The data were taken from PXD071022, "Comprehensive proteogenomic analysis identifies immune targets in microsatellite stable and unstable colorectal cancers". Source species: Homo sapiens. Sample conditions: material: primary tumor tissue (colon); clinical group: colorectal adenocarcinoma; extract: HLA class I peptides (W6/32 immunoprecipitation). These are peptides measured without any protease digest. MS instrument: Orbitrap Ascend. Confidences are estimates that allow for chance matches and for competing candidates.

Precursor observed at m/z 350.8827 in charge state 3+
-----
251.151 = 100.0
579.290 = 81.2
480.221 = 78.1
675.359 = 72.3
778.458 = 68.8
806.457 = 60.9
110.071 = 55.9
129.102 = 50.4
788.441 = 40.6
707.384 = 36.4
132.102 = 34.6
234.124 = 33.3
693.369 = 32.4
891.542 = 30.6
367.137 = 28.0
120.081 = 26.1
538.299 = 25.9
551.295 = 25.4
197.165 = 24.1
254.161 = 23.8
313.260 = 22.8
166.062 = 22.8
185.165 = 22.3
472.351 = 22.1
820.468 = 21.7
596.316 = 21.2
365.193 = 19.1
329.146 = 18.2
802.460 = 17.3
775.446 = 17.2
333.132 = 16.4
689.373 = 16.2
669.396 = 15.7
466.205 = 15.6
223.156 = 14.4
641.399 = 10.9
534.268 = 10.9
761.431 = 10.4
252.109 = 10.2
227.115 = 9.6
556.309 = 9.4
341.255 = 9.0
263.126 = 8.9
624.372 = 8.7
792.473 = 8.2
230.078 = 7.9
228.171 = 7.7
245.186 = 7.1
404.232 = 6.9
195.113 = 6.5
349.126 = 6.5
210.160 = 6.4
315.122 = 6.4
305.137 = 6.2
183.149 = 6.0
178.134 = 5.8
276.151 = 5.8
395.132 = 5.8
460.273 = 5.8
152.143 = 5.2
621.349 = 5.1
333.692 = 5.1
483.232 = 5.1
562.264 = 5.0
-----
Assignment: IHNDVKVLL (near certain, 99%)
Modifications: none
Formula: C48H83N13O13
Error: +2.8 ppm
Share of listed intensity explained: 54%
Observed mass: 1049.626 Da
Residues the ladder does not order: I1-H2
What each peak is: imm(H) = 110.071 | y1 = 132.102 | a2 = 223.156 | internal-VK = 228.171 | internal-ND = 230.078 | y2 = 245.186 | b2 = 251.151 | internal-HN = 252.109 | internal-NDV = 329.146 | internal-KVL = 341.255 | b3 = 365.193 | internal-HND = 367.137 | b8++ = 460.273 | internal-HNDV = 466.205 | y4 = 472.351 | b4 = 480.221 | a5 = 551.295 | b5-NH3 = 562.264 | b5 = 579.290 | b6-H2O = 689.373 | b6 = 707.384 | a7 = 778.458 | b7-H2O = 788.441 | b7 = 806.457